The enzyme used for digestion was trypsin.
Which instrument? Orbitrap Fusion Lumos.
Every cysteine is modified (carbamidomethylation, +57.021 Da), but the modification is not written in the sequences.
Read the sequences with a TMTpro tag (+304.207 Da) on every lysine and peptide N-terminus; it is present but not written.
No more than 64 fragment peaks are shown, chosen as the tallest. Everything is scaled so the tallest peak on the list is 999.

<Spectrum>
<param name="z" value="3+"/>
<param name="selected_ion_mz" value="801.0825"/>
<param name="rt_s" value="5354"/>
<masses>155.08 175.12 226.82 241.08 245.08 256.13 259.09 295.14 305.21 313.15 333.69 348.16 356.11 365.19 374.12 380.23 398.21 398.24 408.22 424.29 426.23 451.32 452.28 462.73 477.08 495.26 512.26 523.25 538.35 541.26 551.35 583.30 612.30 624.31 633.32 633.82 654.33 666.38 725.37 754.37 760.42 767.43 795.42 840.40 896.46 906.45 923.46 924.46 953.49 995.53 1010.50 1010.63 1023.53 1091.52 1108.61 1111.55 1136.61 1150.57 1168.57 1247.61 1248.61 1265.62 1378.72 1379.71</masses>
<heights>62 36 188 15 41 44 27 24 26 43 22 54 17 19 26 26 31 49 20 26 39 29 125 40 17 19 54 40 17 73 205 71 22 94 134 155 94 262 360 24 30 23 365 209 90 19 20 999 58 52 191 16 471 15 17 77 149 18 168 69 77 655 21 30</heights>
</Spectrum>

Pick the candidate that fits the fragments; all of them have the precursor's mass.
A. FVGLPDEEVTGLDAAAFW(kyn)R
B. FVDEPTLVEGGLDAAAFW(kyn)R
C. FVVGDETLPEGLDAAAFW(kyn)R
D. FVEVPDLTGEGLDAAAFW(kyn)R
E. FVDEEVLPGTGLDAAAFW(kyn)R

(E)
Series b and y, matched ions: 12 for A, 13 for B, 11 for C, 11 for D and 21 for E.

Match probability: 90%
Assignments:
| m/z | ion |
|---|---|
| 155.08 | internal PG |
| 175.12 | y(1) |
| 241.08 | internal EE-H2O |
| 245.08 | internal DE |
| 256.13 | internal PGT |
| 259.09 | internal EE |
| 305.21 | whole tag |
| 313.15 | internal PGTG |
| 348.16 | y(2)-NH3 |
| 356.11 | internal DEE-H2O |
| 365.19 | y(2) |
| 374.12 | internal DEE |
| 424.29 | a(1) |
| 426.23 | internal PGTGL |
| 452.28 | b(1) |
| 512.26 | y(3) |
| 541.26 | internal PGTGLD |
| 551.35 | b(2) |
| 583.30 | y(4) |
| 624.31 | y(12)-H2O(2+) |
| 633.32 | y(12)(2+) |
| 633.82 | y(12)(2+)+i |
| 654.33 | y(5) |
| 666.38 | b(3) |
| 725.37 | y(6) |
| 795.42 | b(4) |
| 840.40 | y(7) |
| 896.46 | a(5) |
| 906.45 | b(5)-H2O |
| 924.46 | b(5) |
| 953.49 | y(8) |
| 995.53 | a(6) |
| 1010.50 | y(9) |
| 1023.53 | b(6) |
| 1108.61 | a(7) |
| 1111.55 | y(10) |
| 1136.61 | b(7) |
| 1168.57 | y(11) |
| 1247.61 | y(12)-H2O |
| 1248.61 | y(12)-H2O+i |
| 1265.62 | y(12) |
| 1378.72 | y(13) |
| 1379.71 | y(13)+i |